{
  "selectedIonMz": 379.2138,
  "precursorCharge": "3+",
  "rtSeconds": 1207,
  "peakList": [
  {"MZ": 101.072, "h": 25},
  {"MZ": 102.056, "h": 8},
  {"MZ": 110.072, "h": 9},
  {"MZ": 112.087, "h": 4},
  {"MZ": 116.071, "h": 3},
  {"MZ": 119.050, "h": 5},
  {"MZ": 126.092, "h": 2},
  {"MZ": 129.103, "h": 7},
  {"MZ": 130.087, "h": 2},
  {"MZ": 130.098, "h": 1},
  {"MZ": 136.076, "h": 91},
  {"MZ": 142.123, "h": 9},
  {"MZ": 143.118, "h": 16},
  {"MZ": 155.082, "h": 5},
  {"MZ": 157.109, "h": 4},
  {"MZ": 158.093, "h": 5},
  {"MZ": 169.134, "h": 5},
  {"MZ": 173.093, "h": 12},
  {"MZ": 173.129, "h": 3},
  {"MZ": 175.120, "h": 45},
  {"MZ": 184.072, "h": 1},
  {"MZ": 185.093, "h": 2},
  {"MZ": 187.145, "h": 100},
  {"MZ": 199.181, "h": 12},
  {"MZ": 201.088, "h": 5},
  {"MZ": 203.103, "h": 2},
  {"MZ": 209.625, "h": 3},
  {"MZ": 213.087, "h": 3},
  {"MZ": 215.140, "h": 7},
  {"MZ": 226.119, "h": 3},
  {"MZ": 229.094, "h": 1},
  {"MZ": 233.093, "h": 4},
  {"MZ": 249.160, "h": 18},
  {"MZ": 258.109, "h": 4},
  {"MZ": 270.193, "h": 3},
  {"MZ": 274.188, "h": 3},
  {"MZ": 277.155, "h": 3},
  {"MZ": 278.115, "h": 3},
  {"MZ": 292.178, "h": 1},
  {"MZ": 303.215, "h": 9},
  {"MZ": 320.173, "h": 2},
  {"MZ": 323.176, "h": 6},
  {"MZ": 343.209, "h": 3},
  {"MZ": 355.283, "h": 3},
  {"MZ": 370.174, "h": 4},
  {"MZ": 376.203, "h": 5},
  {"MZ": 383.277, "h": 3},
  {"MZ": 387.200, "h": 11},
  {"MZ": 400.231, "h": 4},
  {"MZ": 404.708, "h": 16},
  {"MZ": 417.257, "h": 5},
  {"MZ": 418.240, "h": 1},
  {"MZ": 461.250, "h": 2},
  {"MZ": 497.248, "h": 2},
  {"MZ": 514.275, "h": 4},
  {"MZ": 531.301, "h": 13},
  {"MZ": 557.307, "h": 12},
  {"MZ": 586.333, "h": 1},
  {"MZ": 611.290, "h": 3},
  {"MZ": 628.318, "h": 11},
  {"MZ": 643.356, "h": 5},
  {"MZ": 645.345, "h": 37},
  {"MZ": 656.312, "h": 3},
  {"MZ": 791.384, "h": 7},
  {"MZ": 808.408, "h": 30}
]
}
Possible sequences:
* TLIYNNNKR [99%]
PTMs: none
Elemental formula: C49H82N16O15
Error: +4.4 ppm
Matched intensity: 66%
Bonds covered: 7 of 8
Neutral mass: 1134.620 Da
Matched peaks: 112.09 R-NH3 immonium, 136.08 Y immonium, 157.11 y1-H2O, 158.09 y1-NH3, 175.12 y1, 187.15 a2, 215.14 b2, 229.09 internal NN, 249.16 internal IY-CO, 277.16 internal IY, 278.12 internal YN, 303.22 y2, 323.18 y5^2+, 400.23 y3-NH3, 404.71 y6^2+, 417.26 y3, 461.25 y7^2+, 514.28 y4-NH3, 531.30 y4, 628.32 y5-NH3, 645.35 y5, 791.38 y6-NH3, 808.41 y6

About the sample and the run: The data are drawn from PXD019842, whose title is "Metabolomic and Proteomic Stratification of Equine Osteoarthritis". Material from Equus caballus was analysed. Sample conditions: material: synovial fluid; extract: native (no depletion). The peptides come from proteins digested with trypsin. Spectra from Q Exactive.